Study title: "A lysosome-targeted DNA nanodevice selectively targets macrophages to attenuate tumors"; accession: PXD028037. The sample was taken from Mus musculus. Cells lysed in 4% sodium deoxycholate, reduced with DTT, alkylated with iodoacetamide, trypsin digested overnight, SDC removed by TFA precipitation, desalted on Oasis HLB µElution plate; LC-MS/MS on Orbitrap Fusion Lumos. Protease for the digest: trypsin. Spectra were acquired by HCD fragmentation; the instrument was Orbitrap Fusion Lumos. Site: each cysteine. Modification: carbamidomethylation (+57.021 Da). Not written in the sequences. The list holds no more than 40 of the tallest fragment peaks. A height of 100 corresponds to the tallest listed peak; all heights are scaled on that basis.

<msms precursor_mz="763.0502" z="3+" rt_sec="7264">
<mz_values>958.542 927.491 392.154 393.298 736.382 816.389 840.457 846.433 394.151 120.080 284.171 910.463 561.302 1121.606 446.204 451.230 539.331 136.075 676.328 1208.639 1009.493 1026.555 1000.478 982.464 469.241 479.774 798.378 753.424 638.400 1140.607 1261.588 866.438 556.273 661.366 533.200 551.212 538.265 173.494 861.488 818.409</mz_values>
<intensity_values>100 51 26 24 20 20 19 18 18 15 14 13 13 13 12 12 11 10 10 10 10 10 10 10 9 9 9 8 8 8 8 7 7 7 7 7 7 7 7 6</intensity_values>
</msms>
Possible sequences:
- GPGSAVSPYPSFNVSSDVAALHK, probability 98%
Calculated mass: 2286.1281 Da; Explained intensity: 51%; Cleavages seen: 12 of 22; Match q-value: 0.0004; Protein match: Annexin A1 (Anxa1, P10107); Location: 31-53; Taxon: Mus musculus; Peptide ends: one end was not made by the enzyme
Labelled peaks:
120.080	F immonium
136.075	Y immonium
284.171	y2
446.204	internal PSFN
451.230	b6-18
469.241	b6
538.265	b7-18
539.331	y5
556.273	b7
638.400	y6
736.382	y14^2+
753.424	y7
798.378	b9-18
816.389	b9
840.457	y8
866.438	y16^2+
910.463	y9-17
927.491	y9
982.464	b11-18
1000.478	b11
1026.555	y10
1140.607	y11
1261.588	b13